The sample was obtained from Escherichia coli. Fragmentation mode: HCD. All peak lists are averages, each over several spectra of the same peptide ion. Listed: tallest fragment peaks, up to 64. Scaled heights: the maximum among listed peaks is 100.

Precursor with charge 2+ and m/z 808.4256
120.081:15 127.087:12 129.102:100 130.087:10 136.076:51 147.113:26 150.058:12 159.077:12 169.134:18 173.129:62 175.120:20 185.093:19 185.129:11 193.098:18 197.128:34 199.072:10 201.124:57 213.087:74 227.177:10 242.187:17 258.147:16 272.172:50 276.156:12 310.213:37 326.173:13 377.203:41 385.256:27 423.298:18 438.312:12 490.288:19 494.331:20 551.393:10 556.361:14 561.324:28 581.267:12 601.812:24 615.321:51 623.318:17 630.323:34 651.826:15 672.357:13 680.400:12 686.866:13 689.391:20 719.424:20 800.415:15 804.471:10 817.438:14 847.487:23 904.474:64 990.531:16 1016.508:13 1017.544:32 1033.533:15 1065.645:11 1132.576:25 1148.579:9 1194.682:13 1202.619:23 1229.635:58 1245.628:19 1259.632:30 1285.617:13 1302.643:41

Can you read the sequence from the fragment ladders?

The precursor at m/z 808.4256 with charge 2+ has a neutral mass of 1614.837 Da.

y series read C-terminus first; origin at water plus a proton (19.018):
y1 175.120: +156.102 = R
y2 272.172: +97.052 = P
y3 385.256: +113.084 = L/I
y4 556.361: +171.105 = K(+43.01)
y5 719.424: +163.063 = Y
y6 847.487: +128.063 = Q
y8 1033.533: +186.046 = tentatively A + D, or E + G, order unknown
y9 1148.579: +115.046 = D
y10 1245.628: +97.049 = P
y11 1302.643: +57.015 = G
What is left from the last y ion to MH+: 313.20 = a gap that this step does not resolve

Together the steps give <313.20>GPD<186.046>QYK(+43.01)LPR, with each open stretch written as its mass. Each L may be isoleucine.

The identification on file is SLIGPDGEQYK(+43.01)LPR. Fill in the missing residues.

The gap of 313.20 is SLI, calculated 313.200.
The gap of 186.046 is GE, calculated 186.064.
Calculated mass 1614.837 Da; observed 1614.837 Da.

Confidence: 0.99
Explained peaks:
mz,ion
136.076,imm. Y
173.129,a2
175.120,y1
201.124,b2
272.172,y2
385.256,y3
556.361,y4
623.318,y10++
651.826,y11++
719.424,y5
847.487,y6
1016.508,y8-NH3
1033.533,y8
1148.579,y9
1245.628,y10
1285.617,y11-NH3
1302.643,y11